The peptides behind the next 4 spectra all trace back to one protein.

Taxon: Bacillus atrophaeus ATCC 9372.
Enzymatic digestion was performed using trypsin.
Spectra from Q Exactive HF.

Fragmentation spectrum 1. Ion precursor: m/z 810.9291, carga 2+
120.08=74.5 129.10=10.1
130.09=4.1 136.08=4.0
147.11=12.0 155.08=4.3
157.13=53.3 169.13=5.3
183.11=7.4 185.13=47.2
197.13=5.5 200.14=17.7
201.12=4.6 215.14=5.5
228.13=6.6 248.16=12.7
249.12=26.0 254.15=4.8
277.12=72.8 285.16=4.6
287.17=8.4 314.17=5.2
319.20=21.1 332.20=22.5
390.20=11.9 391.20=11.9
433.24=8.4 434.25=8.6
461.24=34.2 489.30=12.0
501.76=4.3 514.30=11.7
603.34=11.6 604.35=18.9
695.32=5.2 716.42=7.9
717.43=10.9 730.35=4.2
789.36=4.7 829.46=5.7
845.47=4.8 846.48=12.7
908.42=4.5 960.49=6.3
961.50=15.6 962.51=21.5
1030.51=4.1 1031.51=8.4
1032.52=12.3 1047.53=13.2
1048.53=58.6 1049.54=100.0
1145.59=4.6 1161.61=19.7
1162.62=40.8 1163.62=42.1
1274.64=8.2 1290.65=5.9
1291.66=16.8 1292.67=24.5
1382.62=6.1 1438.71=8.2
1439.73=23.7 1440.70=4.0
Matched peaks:
- 147.11: y1 +K
- 248.16: y2 +T
- 319.20: y3 +A
- 489.30: y5 +GL
- 603.34: y6 +N
- 716.42: y7 +I
- 845.47: y8 +E
- 960.49: y9 +D
- 1047.53: y10 +S
- 185.13: b2 +AI
- 332.20: b3 +F
- 461.24: b4 +E
- 129.10: y1-18
- 130.09: y1-17
- 1030.51: y10-17
- 157.13: a2
- 433.24: a4
- 285.16: internal ING
- 390.20: internal IFE
- 120.08: immonium F
Proposed peptides:
- AIFEISDEINGLATK [high]

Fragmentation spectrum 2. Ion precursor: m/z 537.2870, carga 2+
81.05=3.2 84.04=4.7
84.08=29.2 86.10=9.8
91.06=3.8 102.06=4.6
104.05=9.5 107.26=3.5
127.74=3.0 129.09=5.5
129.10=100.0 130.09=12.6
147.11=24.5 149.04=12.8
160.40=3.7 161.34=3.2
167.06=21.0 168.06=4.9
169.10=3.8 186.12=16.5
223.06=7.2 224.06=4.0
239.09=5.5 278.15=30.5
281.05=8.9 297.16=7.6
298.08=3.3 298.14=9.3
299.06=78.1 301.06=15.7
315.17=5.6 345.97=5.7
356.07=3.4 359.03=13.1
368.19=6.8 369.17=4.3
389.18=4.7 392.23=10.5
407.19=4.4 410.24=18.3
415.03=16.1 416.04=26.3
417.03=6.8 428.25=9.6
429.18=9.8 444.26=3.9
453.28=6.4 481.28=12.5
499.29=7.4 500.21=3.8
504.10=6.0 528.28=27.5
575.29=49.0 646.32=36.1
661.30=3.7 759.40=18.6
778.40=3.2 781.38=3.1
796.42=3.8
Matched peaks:
- 147.11: y1 +K
- 278.15: y2 +M
- 407.19: y3 +E
- 575.29: y5 +PA
- 646.32: y6 +A
- 759.40: y7 +L
- 444.26: y8^2 +K
- 315.17: b3 +EGK
- 428.25: b4 +L
- 499.29: b5 +A
- 796.42: b8 +PAE
- 129.10: y1-18
- 130.09: y1-17
- 389.18: y3-18
- 297.16: b3-18
- 298.14: b3-17
- 410.24: b4-18
- 481.28: b5-18
- 778.40: b8-18
- 102.06: a1
- 528.28: p-18^2
- 169.10: internal AP
- 186.12: internal GK
- 369.17: internal APAE
- 429.18: internal PAEM
- 84.04: immonium E-18
- 84.08: immonium K-17
- 86.10: immonium L/I
- 104.05: immonium M
Proposed peptides:
- EGKLAPAEMK [high]

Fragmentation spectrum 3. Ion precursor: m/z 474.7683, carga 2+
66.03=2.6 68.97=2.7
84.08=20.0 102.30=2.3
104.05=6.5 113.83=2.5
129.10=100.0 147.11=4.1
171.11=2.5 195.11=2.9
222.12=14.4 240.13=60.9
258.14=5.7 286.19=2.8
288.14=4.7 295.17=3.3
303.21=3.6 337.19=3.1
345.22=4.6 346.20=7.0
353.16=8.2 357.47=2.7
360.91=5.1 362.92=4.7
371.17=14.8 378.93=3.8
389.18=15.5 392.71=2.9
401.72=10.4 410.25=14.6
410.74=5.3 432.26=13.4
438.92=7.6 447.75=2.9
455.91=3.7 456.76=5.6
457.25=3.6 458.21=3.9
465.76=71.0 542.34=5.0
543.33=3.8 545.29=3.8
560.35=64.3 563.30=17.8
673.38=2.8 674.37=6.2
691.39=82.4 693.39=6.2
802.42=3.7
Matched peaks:
- 147.11: y1 +K
- 303.21: y2 +R
- 560.35: y5 +SGI
- 691.39: y6 +M
- 346.20: y6^2
- 410.25: y7^2 +K
- 258.14: b2 +EK
- 389.18: b3 +M
- 802.42: b7
- 401.72: b7^2
- 129.10: y1-18
- 286.19: y2-17
- 542.34: y5-18
- 543.33: y5-17
- 673.38: y6-18
- 674.37: y6-17
- 337.19: y6-18^2
- 240.13: b2-18
- 371.17: b3-18
- 458.21: b4-18
- 392.71: b7-18^2
- 465.76: p-18^2
- 171.11: internal GI
- 84.08: immonium K-17
- 104.05: immonium M
Proposed peptides:
- EKMSGIRK [high]

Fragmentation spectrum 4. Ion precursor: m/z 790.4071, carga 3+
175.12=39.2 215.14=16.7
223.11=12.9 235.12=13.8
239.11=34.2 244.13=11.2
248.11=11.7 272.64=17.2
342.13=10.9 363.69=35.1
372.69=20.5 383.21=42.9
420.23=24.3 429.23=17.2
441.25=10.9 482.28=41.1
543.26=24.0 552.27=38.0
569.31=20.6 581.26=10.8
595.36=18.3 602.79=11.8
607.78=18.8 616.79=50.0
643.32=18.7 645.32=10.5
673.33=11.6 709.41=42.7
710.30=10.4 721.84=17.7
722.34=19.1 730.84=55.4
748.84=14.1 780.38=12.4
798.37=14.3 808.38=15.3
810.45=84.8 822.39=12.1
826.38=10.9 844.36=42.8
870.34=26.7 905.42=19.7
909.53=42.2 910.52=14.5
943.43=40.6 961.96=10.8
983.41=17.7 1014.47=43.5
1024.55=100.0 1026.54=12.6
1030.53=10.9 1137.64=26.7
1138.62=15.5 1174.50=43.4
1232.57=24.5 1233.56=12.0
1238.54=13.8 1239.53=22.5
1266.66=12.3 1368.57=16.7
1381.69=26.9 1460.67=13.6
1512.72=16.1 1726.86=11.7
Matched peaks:
- 175.12: y1 +R
- 383.21: y3 +AH
- 482.28: y4 +V
- 595.36: y5 +L
- 709.41: y6 +N
- 810.45: y7 +T
- 909.53: y8 +V
- 1024.55: y9 +D
- 1137.64: y10 +I
- 1266.66: y11 +E
- 1381.69: y12 +D
- 1726.86: y15 +TLM
- 1030.53: y18^2 +PHV
- 239.11: b2 +HT
- 272.64: b5^2 +APH
- 643.32: b6 +V
- 372.69: b7^2 +T
- 429.23: b8^2 +L
- 552.27: b10^2 +MD
- 1232.57: b11 +E
- 616.79: b11^2
- 673.33: b12^2 +I
- 1460.67: b13 +D
- 730.84: b13^2
- 780.38: b14^2 +V
- 363.69: b7-18^2
- 420.23: b8-18^2
- 543.26: b10-18^2
- 607.78: b11-18^2
- 721.84: b13-18^2
- 215.14: internal TL
- 235.12: internal PH
- 722.34: b13-18^2 13C
Proposed peptides:
- HTAPHVTLMDEIDVTNLVAHR [high]
Probable co-eluting peptide: GVSYC[+57.0215]AVC[+57.0215]DGAFFK/2 at m/z 790.85, with b3 244.13, y3 441.25, y5 569.31, y7 844.36, y8 943.43, y9 1014.47, y10 1174.50

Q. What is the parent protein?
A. Dihydrolipoamide acetyltransferase component of pyruvate dehydrogenase complex (BATR1942_05070, A0ABM5LW19).

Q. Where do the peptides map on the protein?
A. EKMSGIRK (217-224), HTAPHVTLMDEIDVTNLVAHR (235-255), AIFEISDEINGLATK (330-344), EGKLAPAEMK (347-356).

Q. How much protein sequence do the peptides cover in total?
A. 54 of 444 residues covered (12%).